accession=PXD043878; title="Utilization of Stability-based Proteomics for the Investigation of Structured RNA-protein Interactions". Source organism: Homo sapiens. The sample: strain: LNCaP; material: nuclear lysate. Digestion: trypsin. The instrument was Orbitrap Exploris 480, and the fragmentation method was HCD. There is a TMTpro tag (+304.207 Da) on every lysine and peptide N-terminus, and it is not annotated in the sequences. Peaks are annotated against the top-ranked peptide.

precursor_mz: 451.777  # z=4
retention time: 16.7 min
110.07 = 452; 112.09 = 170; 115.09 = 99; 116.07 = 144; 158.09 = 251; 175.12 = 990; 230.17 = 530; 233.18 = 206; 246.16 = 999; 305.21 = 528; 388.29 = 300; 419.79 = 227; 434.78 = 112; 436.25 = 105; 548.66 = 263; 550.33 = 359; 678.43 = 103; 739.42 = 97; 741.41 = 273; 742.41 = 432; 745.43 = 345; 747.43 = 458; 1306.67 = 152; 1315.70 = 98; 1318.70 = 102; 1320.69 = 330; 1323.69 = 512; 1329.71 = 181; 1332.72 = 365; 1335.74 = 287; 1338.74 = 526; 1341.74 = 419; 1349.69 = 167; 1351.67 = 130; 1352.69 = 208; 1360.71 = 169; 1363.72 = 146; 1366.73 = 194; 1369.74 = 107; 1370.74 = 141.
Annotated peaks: 175.12 [y_1 +R] | 246.16 [y_2 +A] | 436.25 [b_1 +M] | 434.78 [b_2(2+) +K] | 158.09 [y_1-17] | 112.09 [imm R-17] | 305.21 [tag ion]
Assignment: MKEKEAR
Confidence in the match: confident
PTMs: only the fixed ones | Calculated monoisotopic mass: 1803.0858 Da | Share of listed intensity explained: 27% | Bonds covered: 4 of 6 | Residues whose order the peaks leave open: E3-E5